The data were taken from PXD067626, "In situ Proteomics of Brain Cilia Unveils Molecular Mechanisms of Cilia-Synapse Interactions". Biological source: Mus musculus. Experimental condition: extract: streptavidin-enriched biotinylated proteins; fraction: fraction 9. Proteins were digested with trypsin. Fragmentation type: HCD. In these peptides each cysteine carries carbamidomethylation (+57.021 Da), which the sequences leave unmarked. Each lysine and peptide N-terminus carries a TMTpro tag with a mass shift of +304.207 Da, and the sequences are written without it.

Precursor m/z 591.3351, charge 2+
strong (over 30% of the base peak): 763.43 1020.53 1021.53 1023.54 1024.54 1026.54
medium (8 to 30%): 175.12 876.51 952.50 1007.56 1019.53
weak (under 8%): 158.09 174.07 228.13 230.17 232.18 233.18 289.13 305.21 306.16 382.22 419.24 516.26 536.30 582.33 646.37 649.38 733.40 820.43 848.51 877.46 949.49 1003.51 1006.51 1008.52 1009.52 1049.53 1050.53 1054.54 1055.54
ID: GSSLNIMR
Certainty: 0.99
PTMs: only the fixed ones
Formula: C43[13C]7H89N13[15N]2O15S
Protein match: Ketosamine-3-kinase (Fn3krp, Q8K274)
Position in protein: 298-305
Precursor neutral mass: 1180.656 Da
Peak annotations: 158.09 [y1-NH3], 175.12 [y1], 289.13 [y2-NH3], 305.21 [tag ion], 306.16 [y2], 419.24 [y3], 516.26 [y4-NH3], 536.30 [b3], 582.33 [precursor-H2O^2], 646.37 [y5], 649.38 [b4], 733.40 [y6], 763.43 [b5], 820.43 [y7], 848.51 [a6], 876.51 [b6], 1007.56 [b7]